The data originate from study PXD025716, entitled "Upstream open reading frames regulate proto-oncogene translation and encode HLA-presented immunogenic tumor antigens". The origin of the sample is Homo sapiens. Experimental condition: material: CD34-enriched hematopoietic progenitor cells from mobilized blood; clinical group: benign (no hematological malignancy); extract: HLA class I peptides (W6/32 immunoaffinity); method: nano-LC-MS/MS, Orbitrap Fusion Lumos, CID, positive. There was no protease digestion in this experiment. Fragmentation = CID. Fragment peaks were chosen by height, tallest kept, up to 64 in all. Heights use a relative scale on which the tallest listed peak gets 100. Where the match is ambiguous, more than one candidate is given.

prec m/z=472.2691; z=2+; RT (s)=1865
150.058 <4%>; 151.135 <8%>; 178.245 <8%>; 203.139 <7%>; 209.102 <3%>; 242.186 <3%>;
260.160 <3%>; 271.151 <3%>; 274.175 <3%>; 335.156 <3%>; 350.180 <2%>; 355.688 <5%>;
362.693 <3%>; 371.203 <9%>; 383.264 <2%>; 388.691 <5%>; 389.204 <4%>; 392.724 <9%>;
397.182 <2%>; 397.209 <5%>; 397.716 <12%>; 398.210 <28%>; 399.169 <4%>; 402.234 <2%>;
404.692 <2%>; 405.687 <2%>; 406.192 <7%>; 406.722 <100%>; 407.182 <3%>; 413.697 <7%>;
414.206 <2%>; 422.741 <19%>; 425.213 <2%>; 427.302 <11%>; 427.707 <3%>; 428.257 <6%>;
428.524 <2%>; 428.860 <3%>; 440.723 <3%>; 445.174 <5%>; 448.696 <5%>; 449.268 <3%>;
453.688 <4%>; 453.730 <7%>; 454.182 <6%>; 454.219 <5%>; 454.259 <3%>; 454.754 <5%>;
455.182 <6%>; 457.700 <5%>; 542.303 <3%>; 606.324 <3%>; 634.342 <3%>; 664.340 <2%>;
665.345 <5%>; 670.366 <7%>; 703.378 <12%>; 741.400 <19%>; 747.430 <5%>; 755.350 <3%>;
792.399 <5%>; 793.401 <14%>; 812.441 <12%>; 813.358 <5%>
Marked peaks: 406.72 (b(8)^2) | 398.21 (b(8)-NH3^2) | 741.40 (b(7)) | 812.44 (b(8)) | 397.72 (b(8)-H2O^2) | 371.20 (b(7)^2) | 670.37 (b(6)) | 203.14 (y(2)) | 274.18 (y(3)) | 542.30 (b(5)) | 362.69 (b(7)-NH3^2) | 271.15 (b(2)) | 402.23 (y(4))
Best match: NRLSAQAAL
How sure: 65%
Not ruled out: REQQKAAL [35%]
More than one peptide fits the precursor and some of the fragments.
Precursor neutral mass: 942.524 Da